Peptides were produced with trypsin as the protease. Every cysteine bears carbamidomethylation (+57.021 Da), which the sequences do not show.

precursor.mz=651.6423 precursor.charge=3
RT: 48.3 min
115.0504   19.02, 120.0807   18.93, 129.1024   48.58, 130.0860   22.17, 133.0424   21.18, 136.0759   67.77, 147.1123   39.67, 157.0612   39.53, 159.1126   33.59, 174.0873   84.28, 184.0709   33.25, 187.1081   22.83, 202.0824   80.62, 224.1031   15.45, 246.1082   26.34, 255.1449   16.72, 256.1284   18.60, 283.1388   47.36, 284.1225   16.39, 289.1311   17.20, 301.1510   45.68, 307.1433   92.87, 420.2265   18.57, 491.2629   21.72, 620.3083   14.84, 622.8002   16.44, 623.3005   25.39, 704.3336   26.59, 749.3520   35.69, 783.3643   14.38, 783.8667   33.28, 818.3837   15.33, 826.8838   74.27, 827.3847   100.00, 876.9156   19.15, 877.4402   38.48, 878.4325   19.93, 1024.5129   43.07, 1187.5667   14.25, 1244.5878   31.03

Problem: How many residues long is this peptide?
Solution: Residues: 17.

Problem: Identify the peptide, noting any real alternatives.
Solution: NSVSGTYGYFKEEALCK, 0.99

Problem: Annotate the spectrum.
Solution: 147.1123 = y1+; 307.1433 = y2+; 420.2265 = y3+; 491.2629 = y4+; 620.3083 = y5+; 749.3520 = y6+; 877.4402 = y7+; 1024.5129 = y8+; 1187.5667 = y9+; 1244.5878 = y10+; 622.8002 = y10++; 704.3336 = y11++; 783.3643 = y13++; 826.8838 = y14++; 202.0824 = b2+; 301.1510 = b3+; 129.1024 = y1-H2O+; 130.0860 = y1-NH3+; 289.1311 = y2-H2O+; 184.0709 = b2-H2O+; 283.1388 = b3-H2O+; 284.1225 = b3-NH3+; 174.0873 = a2+; 159.1126 = int. SV-CO; 187.1081 = int. SV; 246.1082 = int. SGT; 120.0807 = immonium F; 133.0424 = immonium C(cam); 136.0759 = immonium Y; 827.3847 = y14++ isotope

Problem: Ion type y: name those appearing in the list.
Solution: y1, y2, y3, y4, y5, y6, y7, y8, y9, y10, y11, y13 and y14.